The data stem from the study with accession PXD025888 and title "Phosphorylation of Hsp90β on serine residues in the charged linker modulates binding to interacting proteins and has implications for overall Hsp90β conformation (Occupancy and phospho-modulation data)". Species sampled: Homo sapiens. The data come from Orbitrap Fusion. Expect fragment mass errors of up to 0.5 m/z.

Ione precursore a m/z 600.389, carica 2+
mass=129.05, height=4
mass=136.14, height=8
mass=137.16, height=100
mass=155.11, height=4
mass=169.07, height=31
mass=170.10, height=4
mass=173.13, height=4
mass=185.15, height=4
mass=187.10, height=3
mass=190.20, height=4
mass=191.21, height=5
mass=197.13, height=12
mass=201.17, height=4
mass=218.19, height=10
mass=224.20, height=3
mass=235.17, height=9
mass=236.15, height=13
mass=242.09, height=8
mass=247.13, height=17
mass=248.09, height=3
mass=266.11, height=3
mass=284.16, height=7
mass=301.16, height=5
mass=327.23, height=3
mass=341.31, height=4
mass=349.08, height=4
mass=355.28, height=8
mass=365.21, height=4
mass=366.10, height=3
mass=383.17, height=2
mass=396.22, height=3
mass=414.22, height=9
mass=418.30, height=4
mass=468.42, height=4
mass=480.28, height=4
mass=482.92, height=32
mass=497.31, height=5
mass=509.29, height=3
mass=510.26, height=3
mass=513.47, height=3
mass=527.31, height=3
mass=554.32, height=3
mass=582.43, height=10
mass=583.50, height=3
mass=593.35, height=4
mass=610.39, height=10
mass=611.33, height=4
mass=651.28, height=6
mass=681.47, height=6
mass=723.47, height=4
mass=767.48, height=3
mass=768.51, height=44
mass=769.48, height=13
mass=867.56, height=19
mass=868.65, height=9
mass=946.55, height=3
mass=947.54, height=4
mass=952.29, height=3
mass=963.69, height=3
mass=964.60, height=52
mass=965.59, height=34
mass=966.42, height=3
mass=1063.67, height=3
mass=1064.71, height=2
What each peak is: 155.11 y(1) +K(+8), 242.09 y(2) +S, 355.28 y(3) +L, 468.42 y(4) +L, 582.43 y(5) +N, 681.47 y(6) +V, 341.31 y(6)++, 768.51 y(7) +S, 867.56 y(8) +V, 964.60 y(9) +P, 482.92 y(9)++, 1063.67 y(10) +V, 236.15 b(2) +K(+8)V, 137.16 y(1)-H2O, 224.20 y(2)-H2O, 946.55 y(9)-H2O, 947.54 y(9)-NH3, 218.19 b(2)-H2O, 414.22 b(4)-H2O, 583.50 y(5) 13C, 769.48 y(7) 13C, 868.65 y(8) 13C, 965.59 y(9) 13C, 1064.71 y(10) 13C
Plausible peptides:
* K(+8)VPVSVNLLSK(+8)	0.99
Elemental formula: C42[13C]12H98N10[15N]4O15
Theoretical neutral mass: 1198.7620 Da
Intensity explained: 65%
Bond coverage: 10 of 10
From protein: Ribosomal L1 domain-containing protein 1 (RSL1D1, O76021)
Protein positions: 178-188
Observed mass: 1198.763 Da
Residues the ladder does not order: none